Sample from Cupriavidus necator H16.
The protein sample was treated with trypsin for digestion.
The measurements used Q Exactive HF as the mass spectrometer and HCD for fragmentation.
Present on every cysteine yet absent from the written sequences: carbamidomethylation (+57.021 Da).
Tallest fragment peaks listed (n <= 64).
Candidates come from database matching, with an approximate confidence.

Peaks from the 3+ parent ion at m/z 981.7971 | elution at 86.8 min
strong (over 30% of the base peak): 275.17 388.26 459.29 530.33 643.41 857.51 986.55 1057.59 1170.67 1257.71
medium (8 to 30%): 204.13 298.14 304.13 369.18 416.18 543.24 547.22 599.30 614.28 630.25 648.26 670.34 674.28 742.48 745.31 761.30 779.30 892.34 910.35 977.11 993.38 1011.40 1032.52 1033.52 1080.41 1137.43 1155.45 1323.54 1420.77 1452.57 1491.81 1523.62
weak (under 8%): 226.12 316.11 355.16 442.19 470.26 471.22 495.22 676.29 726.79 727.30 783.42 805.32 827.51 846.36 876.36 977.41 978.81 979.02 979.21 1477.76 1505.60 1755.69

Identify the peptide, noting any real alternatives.
AASGEMTMMTSGPAEAYSLAEDVLAAIAGK
P(correct): 0.99
Alternatives: none close

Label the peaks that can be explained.
204.13: y2; 275.17: y3; 388.26: y4; 459.29: y5; 530.33: y6; 643.41: y7; 742.48: y8; 857.51: y9; 986.55: y10; 1057.59: y11; 1170.67: y12; 1257.71: y13; 1420.77: y14; 1491.81: y15; 416.18: b5; 547.22: b6; 648.26: b7; 779.30: b8; 910.35: b9; 1011.40: b10; 1155.45: b12; 1323.54: b14; 1452.57: b15; 1523.62: b16; 630.25: b7-18; 761.30: b8-18; 892.34: b9-18; 993.38: b10-18; 1080.41: b11-18; 1137.43: b12-18; 1505.60: b16-18; 1755.69: b18-18; 226.12: int GPA; 298.14: int PAE; 316.11: int AED; 355.16: int GPAE; 369.18: int PAEA

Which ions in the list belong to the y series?
y2, y3, y4, y5, y6, y7, y8, y9, y10, y11, y12, y13, y14 and y15.

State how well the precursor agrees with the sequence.
m/z (calc) = 981.7977; error = -0.6 ppm.